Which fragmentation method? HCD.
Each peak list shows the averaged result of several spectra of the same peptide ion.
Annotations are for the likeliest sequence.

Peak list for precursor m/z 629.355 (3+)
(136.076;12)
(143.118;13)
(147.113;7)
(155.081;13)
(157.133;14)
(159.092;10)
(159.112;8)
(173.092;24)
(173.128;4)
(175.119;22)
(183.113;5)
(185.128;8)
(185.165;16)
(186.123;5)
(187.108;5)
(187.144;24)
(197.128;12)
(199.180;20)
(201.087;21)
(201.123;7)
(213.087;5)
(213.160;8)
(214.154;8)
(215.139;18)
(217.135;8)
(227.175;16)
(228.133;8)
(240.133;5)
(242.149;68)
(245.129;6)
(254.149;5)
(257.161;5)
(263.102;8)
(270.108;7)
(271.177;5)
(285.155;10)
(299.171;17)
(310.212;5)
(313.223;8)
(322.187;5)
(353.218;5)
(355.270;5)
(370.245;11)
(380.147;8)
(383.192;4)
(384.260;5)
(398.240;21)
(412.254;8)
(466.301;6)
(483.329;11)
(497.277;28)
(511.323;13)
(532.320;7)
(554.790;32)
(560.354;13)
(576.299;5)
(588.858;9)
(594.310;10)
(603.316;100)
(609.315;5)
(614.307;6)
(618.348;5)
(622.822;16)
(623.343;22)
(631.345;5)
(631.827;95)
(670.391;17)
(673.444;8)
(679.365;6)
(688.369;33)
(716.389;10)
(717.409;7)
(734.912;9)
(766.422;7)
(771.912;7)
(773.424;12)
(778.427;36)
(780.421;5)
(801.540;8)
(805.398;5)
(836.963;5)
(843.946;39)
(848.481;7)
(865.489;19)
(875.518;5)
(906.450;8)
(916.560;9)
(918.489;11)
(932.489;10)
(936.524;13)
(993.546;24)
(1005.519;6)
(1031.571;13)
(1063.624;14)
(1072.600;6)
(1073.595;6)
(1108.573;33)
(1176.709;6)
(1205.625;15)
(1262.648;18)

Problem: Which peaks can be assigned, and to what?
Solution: 155.081 is internal GP, 157.133 is internal AI-CO, 175.119 is y1+, 185.128 is internal AI, 185.165 is internal IV-CO, 187.144 is internal TL-CO, 197.128 is internal TL-H2O, 199.180 is internal II-CO, 213.160 is internal IV, 214.154 is a3+, 215.139 is internal TL, 227.175 is internal II, 242.149 is b3+, 322.187 is y2+, 370.245 is a5+, 398.240 is b5+, 483.329 is a6+, 511.323 is b6+, 554.790 is y10++, 594.310 is y11-H2O++, 603.316 is y11++, 622.822 is y12-H2O++, 631.827 is y12++, 679.365 is y13-H2O++, 688.369 is y13++, 773.424 is y15++, 1108.573 is y10+, 1205.625 is y11+, 1262.648 is y12+

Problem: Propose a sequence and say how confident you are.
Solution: GAIVGIIGPNGAGK(cm)STLFR
P(correct): 99%

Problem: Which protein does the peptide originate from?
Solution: Energy-dependent translational throttle protein EttA (ettA, P0A9W3), residues 349 to 367.

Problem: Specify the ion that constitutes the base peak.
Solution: The peak at m/z 603.316 belongs to y11++, i.e. the last 11 residues (PNGAGKSTLFR), charge 2+.